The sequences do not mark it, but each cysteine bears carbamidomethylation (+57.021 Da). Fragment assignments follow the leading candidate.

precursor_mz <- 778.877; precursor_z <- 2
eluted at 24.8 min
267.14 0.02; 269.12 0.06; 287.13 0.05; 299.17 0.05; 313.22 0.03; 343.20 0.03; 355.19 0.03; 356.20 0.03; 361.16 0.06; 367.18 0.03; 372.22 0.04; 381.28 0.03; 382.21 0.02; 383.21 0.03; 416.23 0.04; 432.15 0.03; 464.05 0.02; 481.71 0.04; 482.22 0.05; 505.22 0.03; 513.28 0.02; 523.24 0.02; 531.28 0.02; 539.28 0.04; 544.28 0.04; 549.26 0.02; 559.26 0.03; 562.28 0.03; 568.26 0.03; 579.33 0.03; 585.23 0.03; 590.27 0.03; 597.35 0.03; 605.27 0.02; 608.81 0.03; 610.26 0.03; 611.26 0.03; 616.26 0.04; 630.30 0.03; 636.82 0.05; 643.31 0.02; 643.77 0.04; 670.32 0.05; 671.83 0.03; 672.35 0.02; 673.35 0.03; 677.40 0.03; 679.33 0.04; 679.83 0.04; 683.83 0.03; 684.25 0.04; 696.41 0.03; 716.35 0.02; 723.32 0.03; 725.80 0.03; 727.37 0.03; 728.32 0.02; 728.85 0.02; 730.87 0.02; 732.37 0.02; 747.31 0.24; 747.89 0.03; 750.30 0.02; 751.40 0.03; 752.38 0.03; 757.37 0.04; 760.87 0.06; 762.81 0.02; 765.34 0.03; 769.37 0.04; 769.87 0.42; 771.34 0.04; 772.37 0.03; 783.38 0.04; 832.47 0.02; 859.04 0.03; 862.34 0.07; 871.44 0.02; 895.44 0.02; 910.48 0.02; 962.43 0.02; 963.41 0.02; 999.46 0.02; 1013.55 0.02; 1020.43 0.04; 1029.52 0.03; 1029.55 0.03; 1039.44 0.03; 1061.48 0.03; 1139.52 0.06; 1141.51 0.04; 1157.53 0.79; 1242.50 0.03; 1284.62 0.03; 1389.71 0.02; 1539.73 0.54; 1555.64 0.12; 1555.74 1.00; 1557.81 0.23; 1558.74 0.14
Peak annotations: {"y10": 1157.53, "p-H2O++": 769.87, "y6": 747.31, "y7": 862.34, "y10-H2O": 1139.52, "b3-H2O": 269.12, "b3": 287.13, "y12-H2O++": 670.32, "y12++ isotope": 679.83, "y12++": 679.33, "y5": 610.26, "b7-H2O": 677.40, "y4-H2O": 505.22, "b4-H2O": 382.21}
Top candidate: QASLPVVDHSTCSR
ID confidence: 90%
Molecular formula: C63H105N21O23S; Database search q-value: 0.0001; Neutral mass: 1555.739 Da; Stretches of unproven order: Q1-A2, P5-V7, S10-R14

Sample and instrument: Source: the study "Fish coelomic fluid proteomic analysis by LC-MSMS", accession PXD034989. Proteins were subjected to digestion with trypsin. Analysis was carried out on timsTOF Pro.